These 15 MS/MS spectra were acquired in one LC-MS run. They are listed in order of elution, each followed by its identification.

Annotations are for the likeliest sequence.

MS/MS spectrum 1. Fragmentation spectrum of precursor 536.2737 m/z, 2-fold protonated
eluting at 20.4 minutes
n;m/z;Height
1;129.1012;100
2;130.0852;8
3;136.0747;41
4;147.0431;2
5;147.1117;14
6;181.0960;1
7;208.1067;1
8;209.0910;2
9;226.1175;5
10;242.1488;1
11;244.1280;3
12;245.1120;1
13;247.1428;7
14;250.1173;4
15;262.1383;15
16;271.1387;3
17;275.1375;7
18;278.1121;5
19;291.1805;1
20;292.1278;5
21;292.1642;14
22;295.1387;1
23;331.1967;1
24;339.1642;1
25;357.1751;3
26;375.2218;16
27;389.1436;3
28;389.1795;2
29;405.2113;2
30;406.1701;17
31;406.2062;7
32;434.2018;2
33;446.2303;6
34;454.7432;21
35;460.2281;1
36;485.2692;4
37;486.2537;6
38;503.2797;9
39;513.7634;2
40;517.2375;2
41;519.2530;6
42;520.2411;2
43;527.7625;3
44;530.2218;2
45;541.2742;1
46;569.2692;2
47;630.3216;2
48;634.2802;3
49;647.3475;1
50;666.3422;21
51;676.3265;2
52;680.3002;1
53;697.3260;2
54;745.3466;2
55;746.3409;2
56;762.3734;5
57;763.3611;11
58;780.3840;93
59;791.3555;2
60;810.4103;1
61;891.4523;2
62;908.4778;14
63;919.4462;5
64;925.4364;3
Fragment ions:
y1-H2O: 129.10
y1-NH3: 130.09
Y immonium: 136.07
y1: 147.11
internal QL: 242.15
y2-H2O: 244.13
y2-NH3: 245.11
internal NY-CO: 250.12
y2: 262.14
b2-NH3: 275.14
internal NY: 278.11
internal YQ: 292.13
b2: 292.16
internal QLD: 357.18
y3: 375.22
b3-NH3: 389.18
internal YQL: 405.21
internal NYQ: 406.17
b3: 406.21
y7-NH3++: 446.23
y7++: 454.74
y4-H2O: 485.27
y4-NH3: 486.25
y4: 503.28
internal NYQL: 519.25
internal YQLD: 520.24
precursor-NH3++: 527.76
a4: 541.27
b4: 569.27
y5: 666.34
b5-NH3: 680.30
b5: 697.33
y6-H2O: 762.37
y6-NH3: 763.36
y6: 780.38
b6: 810.41
y7-NH3: 891.45
y7: 908.48
b7: 925.44
Call: YKNYQLDK - near certain

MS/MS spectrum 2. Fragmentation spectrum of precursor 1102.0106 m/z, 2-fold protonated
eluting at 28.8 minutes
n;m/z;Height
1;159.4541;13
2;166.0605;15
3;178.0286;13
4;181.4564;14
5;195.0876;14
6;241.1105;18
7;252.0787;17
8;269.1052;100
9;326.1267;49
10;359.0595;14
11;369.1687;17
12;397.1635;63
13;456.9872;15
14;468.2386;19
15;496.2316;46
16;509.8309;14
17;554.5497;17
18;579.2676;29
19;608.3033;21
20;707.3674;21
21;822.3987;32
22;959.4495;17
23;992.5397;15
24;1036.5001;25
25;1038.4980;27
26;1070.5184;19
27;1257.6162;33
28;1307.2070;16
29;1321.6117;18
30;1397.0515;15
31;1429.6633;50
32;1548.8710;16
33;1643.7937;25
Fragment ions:
internal HG: 195.09
a2: 241.11
b2: 269.11
b3: 326.13
a4: 369.17
b4: 397.16
a5: 468.24
b5: 496.23
b6-H2O: 579.27
y5-CH4SO: 608.30
y6-CH4SO: 707.37
y7-CH4SO: 822.40
y19-NH3++: 959.45
y20++: 1036.50
y12-CH4SO: 1257.62
y12: 1321.61
y14-CH4SO: 1429.66
y16-CH4SO: 1643.79
Call: MHGAVTLGDGGALHDVTNM(+15.99)YK - very likely

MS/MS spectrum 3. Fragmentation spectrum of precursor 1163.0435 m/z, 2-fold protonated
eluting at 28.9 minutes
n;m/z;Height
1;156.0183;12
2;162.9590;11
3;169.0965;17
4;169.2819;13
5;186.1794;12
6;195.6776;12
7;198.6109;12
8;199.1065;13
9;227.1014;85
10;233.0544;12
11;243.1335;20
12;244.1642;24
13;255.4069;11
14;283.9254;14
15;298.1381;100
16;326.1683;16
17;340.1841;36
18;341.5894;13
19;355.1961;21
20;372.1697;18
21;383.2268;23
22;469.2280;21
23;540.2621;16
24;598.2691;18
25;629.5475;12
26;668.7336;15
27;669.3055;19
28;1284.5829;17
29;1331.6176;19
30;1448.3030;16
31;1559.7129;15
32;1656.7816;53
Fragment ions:
b2: 169.10
y2: 244.16
b3: 298.14
internal PEV: 326.17
internal PEI: 340.18
y3-H2O: 355.20
internal PEIE: 469.23
b5: 540.26
internal PEIEE: 598.27
b6: 669.31
y11: 1331.62
y14: 1656.78
Call: APEIEEPEVNEEVEKTEEPK - very likely

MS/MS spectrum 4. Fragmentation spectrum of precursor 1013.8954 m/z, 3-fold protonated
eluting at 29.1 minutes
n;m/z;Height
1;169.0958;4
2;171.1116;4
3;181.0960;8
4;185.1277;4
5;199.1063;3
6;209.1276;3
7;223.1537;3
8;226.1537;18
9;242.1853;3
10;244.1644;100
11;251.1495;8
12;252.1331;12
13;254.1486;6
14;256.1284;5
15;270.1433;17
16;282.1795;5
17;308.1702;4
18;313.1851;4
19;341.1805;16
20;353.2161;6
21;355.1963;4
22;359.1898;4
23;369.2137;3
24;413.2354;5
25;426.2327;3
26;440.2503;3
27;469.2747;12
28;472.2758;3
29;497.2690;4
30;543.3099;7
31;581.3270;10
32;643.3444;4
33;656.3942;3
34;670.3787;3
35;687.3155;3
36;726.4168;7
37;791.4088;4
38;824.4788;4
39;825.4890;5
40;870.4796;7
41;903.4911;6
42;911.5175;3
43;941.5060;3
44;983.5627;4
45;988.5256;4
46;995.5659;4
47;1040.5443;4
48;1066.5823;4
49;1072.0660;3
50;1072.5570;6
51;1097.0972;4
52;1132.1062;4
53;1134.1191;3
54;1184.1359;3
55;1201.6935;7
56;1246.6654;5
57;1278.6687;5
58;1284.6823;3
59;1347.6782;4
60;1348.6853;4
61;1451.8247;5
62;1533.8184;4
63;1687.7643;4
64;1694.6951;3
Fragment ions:
y2-H2O: 226.15
b2: 242.19
y2: 244.16
internal PTA-H2O: 252.13
internal SPA: 256.13
internal PTA: 270.14
internal PAI: 282.18
internal GIH: 308.17
y3-H2O: 341.18
internal PAIA: 353.22
y3: 359.19
internal SPAI: 369.21
internal IALD: 413.24
internal PTAAK: 469.27
y4: 472.28
y5: 543.31
internal PAIALD: 581.33
y6: 656.39
y8: 824.48
y9: 911.52
y10-H2O: 1040.54
b23-NH3++: 1184.14
y13: 1347.68
y13 M+1: 1348.69
y15-CH4SO: 1533.82
Call: LKPTAAKGTYIKGIHLTSTM(+15.99)SPAIALDPK - very likely

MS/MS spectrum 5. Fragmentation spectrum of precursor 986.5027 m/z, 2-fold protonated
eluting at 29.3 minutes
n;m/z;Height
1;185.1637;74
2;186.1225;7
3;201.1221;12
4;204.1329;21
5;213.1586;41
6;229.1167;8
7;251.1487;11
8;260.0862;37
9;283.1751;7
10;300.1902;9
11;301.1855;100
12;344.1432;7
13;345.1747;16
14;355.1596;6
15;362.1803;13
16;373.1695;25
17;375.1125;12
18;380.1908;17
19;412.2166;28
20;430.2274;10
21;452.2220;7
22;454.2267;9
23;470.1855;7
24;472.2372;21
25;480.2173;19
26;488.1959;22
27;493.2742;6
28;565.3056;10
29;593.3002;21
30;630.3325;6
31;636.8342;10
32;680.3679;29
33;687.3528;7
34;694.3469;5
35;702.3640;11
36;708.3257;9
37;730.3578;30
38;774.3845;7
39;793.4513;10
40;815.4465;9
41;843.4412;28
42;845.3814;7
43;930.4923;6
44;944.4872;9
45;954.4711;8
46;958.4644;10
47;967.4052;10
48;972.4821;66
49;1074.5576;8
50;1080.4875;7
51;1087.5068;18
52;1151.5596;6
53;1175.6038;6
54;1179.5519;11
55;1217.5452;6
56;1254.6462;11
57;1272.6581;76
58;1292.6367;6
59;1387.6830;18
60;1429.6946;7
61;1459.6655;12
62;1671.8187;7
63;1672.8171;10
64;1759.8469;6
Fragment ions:
a2: 185.16
y2-H2O: 186.12
internal IS: 201.12
y2: 204.13
b2: 213.16
internal DI: 229.12
internal HI: 251.15
internal SGD: 260.09
y3-H2O: 283.18
b3: 300.19
y3: 301.19
internal DID: 344.14
internal HLE-H2O: 362.18
internal ISGD: 373.17
internal HLE: 380.19
y4-H2O: 412.22
y4: 430.23
b5-H2O: 454.23
b5: 472.24
internal PTSGH: 480.22
internal IHLE: 493.27
internal PTSGHI: 593.30
y12++: 636.83
y6: 680.37
y13++: 694.35
y7: 793.45
y10: 1074.56
a12: 1151.56
y11: 1175.60
b12: 1179.55
y12-H2O: 1254.65
y12: 1272.66
b13: 1292.64
y13: 1387.68
b14: 1429.69
b16: 1671.82
y16: 1672.82
y17: 1759.85
Call: VISGDIDPTSGHIHLEPGK - near certain

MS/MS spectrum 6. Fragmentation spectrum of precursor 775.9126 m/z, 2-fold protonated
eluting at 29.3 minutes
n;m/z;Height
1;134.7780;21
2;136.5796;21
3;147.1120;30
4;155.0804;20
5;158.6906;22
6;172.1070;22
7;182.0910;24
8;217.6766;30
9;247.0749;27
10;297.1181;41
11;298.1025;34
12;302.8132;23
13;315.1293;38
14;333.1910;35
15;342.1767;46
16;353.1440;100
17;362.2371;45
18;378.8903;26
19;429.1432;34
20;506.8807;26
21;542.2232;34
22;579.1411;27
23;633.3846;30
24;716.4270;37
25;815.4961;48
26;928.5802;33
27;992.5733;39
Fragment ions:
y1: 147.11
a2: 172.11
b2-H2O: 182.09
internal DM: 247.07
b3-H2O: 297.12
b3-NH3: 298.10
b3: 315.13
y3: 362.24
b4-NH3: 429.14
b5-NH3: 542.22
y6: 633.38
y7-CH4SO: 716.43
y8-CH4SO: 815.50
y9-CH4SO: 928.58
y9: 992.57
Call: QADMLLVM(+15.99)GTISKK - very likely

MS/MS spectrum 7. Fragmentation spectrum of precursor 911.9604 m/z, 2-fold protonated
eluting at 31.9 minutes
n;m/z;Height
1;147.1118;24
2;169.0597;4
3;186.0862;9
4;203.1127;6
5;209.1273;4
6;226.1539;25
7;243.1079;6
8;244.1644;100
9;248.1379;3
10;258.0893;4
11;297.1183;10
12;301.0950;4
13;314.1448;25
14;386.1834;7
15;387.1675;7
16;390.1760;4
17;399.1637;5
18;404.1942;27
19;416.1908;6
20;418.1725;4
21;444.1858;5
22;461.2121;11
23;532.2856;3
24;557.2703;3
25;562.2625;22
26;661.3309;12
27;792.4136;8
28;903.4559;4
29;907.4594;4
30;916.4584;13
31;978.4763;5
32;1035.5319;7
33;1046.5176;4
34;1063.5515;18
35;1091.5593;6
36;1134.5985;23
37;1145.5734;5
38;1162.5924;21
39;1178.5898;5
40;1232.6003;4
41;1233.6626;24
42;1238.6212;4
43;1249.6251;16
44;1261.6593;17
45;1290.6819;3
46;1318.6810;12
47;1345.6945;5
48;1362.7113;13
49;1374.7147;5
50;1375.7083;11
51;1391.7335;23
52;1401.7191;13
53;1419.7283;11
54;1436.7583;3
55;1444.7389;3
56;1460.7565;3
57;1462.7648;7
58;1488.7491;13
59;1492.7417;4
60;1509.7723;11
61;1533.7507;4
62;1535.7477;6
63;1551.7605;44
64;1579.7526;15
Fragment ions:
y1: 147.11
b2-NH3: 169.06
b2: 186.09
y2-H2O: 226.15
internal NQ: 243.11
y2: 244.16
internal C(+57.02)P: 258.09
b3-NH3: 297.12
b3: 314.14
y3-H2O: 386.18
y3-NH3: 387.17
internal NQF: 390.18
y3: 404.19
internal VGTC(+57.02): 418.17
b4-NH3: 444.19
b4: 461.21
y9++: 532.29
b5-NH3: 557.27
y5: 562.26
y6: 661.33
precursor-NH3++: 903.46
y8: 907.46
b8: 916.46
a10: 1134.60
b10-NH3: 1145.57
b10: 1162.59
y10: 1178.59
y11-NH3: 1232.60
a11: 1233.66
y11: 1249.63
b11: 1261.66
a12: 1290.68
b12: 1318.68
y12-NH3: 1345.69
y12: 1362.71
a13: 1391.73
b13-H2O: 1401.72
b13: 1419.73
y13-NH3: 1492.74
y13: 1509.77
a14: 1551.76
b14: 1579.75
Call: ANQFLADRFVVGTC(+57.02)PK - near certain

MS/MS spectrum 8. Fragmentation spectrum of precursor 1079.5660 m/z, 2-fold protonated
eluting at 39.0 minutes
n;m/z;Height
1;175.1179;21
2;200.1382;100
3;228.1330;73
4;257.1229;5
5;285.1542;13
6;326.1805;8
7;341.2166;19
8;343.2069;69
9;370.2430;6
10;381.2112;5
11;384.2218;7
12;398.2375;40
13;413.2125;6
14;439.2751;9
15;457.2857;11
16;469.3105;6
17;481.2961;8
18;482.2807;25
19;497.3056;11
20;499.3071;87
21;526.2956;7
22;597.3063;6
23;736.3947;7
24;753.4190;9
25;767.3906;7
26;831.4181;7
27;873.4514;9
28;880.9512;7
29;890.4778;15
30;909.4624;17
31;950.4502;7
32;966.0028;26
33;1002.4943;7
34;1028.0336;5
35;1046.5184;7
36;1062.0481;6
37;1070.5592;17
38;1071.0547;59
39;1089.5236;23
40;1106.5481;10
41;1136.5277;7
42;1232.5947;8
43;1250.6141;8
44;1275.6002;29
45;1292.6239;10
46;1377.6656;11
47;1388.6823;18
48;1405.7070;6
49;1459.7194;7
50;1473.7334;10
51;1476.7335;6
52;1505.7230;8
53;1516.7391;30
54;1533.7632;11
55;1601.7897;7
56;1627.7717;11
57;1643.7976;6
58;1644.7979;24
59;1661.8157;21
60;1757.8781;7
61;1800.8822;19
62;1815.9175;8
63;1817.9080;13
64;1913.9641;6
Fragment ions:
y1: 175.12
a2: 200.14
b2: 228.13
internal QGA: 257.12
internal GVQ: 285.15
y3-NH3: 326.18
b3: 341.22
y3: 343.21
a4: 370.24
b4-NH3: 381.21
b4: 398.24
a5: 469.31
y4-H2O: 481.30
y4-NH3: 482.28
b5: 497.31
y4: 499.31
y5-NH3: 597.31
b8-NH3: 736.39
b8: 753.42
y13++: 767.39
y14++: 831.42
y7-NH3: 873.45
y15++: 880.95
y7: 890.48
y16++: 909.46
y17++: 966.00
y8-NH3: 1002.49
precursor-H2O++: 1070.56
precursor-NH3++: 1071.05
y9-NH3: 1089.52
y9: 1106.55
y10-NH3: 1275.60
y10: 1292.62
y11-NH3: 1388.68
y11: 1405.71
y12-NH3: 1459.72
y12: 1476.73
y13-NH3: 1516.74
y13: 1533.76
y14-H2O: 1643.80
y14-NH3: 1644.80
y14: 1661.82
y16-NH3: 1800.88
b16: 1815.92
y16: 1817.91
y17-NH3: 1913.96
Call: NIIGVQGALWSEYLDRPAR - near certain

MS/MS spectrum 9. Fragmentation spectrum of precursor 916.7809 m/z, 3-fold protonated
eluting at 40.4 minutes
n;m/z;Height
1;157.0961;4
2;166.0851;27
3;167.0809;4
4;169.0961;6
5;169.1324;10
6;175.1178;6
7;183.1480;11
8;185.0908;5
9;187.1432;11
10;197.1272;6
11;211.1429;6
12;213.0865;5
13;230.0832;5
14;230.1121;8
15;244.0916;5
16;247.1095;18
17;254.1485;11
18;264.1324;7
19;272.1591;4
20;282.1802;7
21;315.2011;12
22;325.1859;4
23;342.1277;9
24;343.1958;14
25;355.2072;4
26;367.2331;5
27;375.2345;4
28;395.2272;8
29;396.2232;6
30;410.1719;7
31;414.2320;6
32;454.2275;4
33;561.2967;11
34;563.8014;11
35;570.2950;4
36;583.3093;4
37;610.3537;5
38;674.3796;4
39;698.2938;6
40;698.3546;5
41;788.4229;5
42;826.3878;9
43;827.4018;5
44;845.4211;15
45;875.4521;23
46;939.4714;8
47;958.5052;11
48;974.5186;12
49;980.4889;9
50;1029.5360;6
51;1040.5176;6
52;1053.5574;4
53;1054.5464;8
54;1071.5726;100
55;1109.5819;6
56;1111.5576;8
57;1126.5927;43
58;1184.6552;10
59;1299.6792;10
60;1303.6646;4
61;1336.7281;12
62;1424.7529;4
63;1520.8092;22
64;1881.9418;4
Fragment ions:
b2: 247.11
internal LPA: 282.18
y3: 355.21
internal LPSP: 395.23
b3: 410.17
y10++: 563.80
y5: 570.30
y6: 698.35
y7: 845.42
y8: 958.51
y9: 1029.54
y10: 1126.59
y12: 1336.73
y14: 1520.81
Call: VM(+15.99)YFDANGNSLPSPLPALFQNTHAK - very likely

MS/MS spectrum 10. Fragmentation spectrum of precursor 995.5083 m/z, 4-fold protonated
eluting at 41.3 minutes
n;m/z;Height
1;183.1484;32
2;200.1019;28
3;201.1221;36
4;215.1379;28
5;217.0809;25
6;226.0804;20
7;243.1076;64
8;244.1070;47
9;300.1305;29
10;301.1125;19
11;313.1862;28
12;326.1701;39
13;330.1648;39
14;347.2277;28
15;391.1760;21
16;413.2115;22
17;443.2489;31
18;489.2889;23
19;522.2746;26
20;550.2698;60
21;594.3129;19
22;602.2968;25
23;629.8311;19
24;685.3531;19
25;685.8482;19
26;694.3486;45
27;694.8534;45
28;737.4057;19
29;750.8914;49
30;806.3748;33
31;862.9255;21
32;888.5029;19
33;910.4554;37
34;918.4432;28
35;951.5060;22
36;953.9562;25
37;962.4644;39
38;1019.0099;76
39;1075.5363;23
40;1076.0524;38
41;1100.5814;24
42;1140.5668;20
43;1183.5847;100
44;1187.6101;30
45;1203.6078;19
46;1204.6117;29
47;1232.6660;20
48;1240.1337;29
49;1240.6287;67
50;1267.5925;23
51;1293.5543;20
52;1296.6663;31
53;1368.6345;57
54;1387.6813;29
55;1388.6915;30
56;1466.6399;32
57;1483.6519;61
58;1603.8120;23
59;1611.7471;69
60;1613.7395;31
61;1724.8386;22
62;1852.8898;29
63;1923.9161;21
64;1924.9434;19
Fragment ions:
internal AQ: 200.10
internal LS: 201.12
internal SE: 217.08
b2-NH3: 226.08
b2: 243.11
b3: 300.13
internal IAQ: 313.19
internal PID: 326.17
internal LSE: 330.16
y3: 347.23
b4: 413.21
internal ELLS: 443.25
a5: 522.27
b5: 550.27
b11++: 594.31
b12++: 629.83
b13-H2O++: 685.35
b13-NH3++: 685.85
b13++: 694.35
b13++ M+1: 694.85
b14++: 750.89
y13++: 806.37
y14++: 862.93
y7: 910.46
y15-NH3++: 918.44
y16-NH3++: 953.96
y16++: 962.46
y17++: 1019.01
y18++: 1075.54
b10: 1100.58
y20++: 1183.58
b11: 1187.61
y21++: 1240.13
b33+++: 1240.63
y10: 1267.59
y22++: 1296.67
y11: 1368.63
b13: 1387.68
b13 M+1: 1388.69
y12-NH3: 1466.64
y12: 1483.65
y13: 1611.75
y14: 1724.84
y15: 1852.89
y16: 1923.92
Call: NQGLHPKPIDSAELLSEIIAQIKDTNNEYREDSLK - near certain

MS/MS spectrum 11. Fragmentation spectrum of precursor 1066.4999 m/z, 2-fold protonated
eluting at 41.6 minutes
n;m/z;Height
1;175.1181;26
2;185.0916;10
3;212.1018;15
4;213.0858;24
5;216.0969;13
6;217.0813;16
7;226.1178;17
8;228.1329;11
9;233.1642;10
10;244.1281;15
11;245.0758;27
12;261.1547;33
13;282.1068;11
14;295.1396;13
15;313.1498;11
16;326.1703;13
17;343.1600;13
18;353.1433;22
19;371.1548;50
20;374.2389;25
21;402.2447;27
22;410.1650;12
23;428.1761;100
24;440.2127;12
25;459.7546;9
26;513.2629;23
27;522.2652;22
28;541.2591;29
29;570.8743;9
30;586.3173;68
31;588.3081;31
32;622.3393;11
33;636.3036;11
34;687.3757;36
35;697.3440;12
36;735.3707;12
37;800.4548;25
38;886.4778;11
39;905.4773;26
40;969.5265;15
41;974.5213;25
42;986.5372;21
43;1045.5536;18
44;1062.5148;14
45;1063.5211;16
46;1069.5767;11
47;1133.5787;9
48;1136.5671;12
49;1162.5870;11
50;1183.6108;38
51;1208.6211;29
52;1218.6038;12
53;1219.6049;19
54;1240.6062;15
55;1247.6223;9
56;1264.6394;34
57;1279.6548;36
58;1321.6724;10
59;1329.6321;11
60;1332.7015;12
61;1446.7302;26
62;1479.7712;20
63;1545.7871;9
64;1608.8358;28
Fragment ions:
y1: 175.12
a2: 217.08
b2: 245.08
y3: 402.24
y5: 588.31
y6: 687.38
y7: 800.45
y8: 986.54
y9-CH4SO: 1069.58
y9: 1133.58
y10-CH4SO: 1183.61
y10: 1247.62
y14-CH4SO: 1608.84
Call: DESQPNTLNM(+15.99)WIVADNLR - near certain

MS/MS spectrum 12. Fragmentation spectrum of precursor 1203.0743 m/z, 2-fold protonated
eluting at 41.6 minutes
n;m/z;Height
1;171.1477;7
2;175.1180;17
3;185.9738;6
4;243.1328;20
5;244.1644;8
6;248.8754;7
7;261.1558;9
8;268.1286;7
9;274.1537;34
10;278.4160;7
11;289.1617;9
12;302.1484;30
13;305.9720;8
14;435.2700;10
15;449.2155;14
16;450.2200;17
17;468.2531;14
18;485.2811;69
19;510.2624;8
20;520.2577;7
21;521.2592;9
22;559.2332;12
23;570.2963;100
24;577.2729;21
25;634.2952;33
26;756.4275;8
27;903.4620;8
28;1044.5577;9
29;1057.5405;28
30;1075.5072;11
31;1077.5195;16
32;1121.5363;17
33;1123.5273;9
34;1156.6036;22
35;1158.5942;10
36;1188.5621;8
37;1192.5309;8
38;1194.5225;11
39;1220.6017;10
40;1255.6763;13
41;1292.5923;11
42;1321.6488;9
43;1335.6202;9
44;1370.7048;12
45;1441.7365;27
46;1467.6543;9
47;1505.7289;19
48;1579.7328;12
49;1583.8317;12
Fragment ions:
y1: 175.12
b2: 243.13
y2: 289.16
y4-NH3: 468.25
y4: 485.28
y7: 756.43
y8: 903.46
y10-CH4SO: 1057.54
y10: 1121.54
y11-CH4SO: 1156.60
y11: 1220.60
y12-CH4SO: 1255.68
y13-CH4SO: 1370.70
y14-CH4SO: 1441.74
y14: 1505.73
Call: IEVTEDNVADVVSMM(+15.99)TGIPVNR - very likely / IEVTEDNVADVVSM(+15.99)MTGIPVNR - long shot
These differ only in where the modification sits.

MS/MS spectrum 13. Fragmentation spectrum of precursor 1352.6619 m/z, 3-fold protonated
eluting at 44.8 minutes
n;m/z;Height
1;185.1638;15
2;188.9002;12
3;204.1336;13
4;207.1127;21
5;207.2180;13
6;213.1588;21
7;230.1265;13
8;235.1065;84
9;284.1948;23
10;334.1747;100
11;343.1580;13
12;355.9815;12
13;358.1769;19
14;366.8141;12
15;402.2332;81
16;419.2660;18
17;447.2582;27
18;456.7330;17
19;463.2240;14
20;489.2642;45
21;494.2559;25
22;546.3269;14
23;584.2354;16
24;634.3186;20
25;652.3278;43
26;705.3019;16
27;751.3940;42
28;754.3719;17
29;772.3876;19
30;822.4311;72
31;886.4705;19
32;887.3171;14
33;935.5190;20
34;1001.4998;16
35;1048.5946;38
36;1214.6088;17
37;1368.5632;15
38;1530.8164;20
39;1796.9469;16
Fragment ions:
internal VL-CO: 185.16
y2: 204.13
a2: 207.11
internal VL: 213.16
b2: 235.11
internal AVL: 284.19
b3: 334.17
internal VEN: 343.16
internal PIM(+15.99): 358.18
y4: 402.23
a4: 419.27
b4: 447.26
y5: 489.26
b5: 546.33
y6-H2O: 634.32
y6: 652.33
y7: 751.39
b13-NH3++: 754.37
b7-NH3: 772.39
y8: 822.43
b8: 886.47
y9: 935.52
y10: 1048.59
y15-CH4SO: 1530.82
Call: YAVLVENPIM(+15.99)YSKPDYTTFNVNGM(+15.99)DILIAVYSPTGK - very likely

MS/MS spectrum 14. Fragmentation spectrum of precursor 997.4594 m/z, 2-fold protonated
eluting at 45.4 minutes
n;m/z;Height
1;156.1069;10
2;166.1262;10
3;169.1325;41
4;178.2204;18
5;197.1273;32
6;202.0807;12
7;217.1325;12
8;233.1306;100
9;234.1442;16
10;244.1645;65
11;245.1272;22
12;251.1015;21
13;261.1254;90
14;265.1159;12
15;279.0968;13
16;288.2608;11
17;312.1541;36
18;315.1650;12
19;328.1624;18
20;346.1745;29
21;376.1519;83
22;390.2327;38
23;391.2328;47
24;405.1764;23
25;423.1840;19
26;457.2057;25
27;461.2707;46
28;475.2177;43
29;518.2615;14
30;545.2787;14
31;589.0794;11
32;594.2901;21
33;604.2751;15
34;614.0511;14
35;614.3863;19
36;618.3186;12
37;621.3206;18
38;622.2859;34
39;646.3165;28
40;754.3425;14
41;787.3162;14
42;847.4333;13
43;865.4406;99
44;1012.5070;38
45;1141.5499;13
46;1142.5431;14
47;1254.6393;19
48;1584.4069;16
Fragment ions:
b2-CH4SO: 197.13
internal SN: 202.08
internal FP-CO: 217.13
a2: 233.13
y2: 244.16
internal FP: 245.13
internal YS: 251.10
b2: 261.13
internal DY: 279.10
b3-CH4SO: 312.15
internal SNL: 315.17
internal PFT-H2O: 328.16
internal PFT: 346.17
b3: 376.15
y3: 391.23
b4-CH4SO: 475.22
y5: 621.32
internal PFTEF: 622.29
y7-H2O: 847.43
y7: 865.44
y8: 1012.51
y9: 1141.55
y10: 1254.64
Call: M(+15.99)LDYSNLEFPFTEFPK - near certain

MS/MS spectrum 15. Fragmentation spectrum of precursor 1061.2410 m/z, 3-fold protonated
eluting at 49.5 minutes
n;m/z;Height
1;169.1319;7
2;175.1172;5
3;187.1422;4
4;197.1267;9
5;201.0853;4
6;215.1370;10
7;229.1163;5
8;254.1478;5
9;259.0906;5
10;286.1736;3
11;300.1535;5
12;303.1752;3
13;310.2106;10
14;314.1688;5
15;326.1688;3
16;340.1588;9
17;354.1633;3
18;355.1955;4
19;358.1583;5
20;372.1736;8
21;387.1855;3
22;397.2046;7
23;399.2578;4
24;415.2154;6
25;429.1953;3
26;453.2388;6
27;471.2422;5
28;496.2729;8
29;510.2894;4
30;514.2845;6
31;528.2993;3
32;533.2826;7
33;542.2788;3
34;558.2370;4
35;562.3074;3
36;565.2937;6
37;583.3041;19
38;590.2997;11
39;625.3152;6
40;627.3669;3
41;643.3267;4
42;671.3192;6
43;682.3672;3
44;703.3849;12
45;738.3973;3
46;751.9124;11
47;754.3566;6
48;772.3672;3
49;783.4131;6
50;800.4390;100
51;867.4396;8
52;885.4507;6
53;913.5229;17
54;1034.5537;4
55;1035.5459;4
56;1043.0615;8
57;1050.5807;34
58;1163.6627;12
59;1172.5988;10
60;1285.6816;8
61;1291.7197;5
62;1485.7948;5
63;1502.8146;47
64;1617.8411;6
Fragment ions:
y1: 175.12
a2: 187.14
b2-H2O: 197.13
internal AE: 201.09
b2: 215.14
internal EV: 229.12
internal PVG: 254.15
internal EE: 259.09
internal TIA: 286.17
internal AEV: 300.15
y2: 303.18
b3-H2O: 310.21
internal IAE: 314.17
internal LDP: 326.17
internal PNQ: 340.16
internal EEL-H2O: 354.16
internal PVGT: 355.20
internal EVE: 358.16
internal EEL: 372.17
internal GTLD: 387.19
b4: 399.26
internal TIAE: 415.22
internal AEVE: 429.20
internal PNQI: 453.24
internal VEEL: 471.24
b5-H2O: 510.29
b5: 528.30
y4: 533.28
internal PVGTLD: 583.30
internal PNQIH: 590.30
b6: 627.37
y6: 703.38
b7-H2O: 738.40
y13++: 751.91
y7-NH3: 783.41
y7: 800.44
b8-H2O: 867.44
b8: 885.45
y8: 913.52
y19-NH3++: 1034.55
y19++: 1043.06
y9: 1050.58
y10: 1163.66
y11: 1291.72
y13-NH3: 1485.79
y13: 1502.81
y14: 1617.84
Call: ITIAEVEELVPVGTLDPNQIHIPGIMVQR - near certain

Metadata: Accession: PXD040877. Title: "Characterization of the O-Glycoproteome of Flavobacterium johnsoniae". Source organism: Flavobacterium johnsoniae UW101. Sample details: strain: UW101; material: soluble fraction; extract: SDS-PAGE gel bands, trypsin digest. Enzyme used for proteolysis: trypsin. For these measurements the instrument was Orbitrap Fusion Lumos.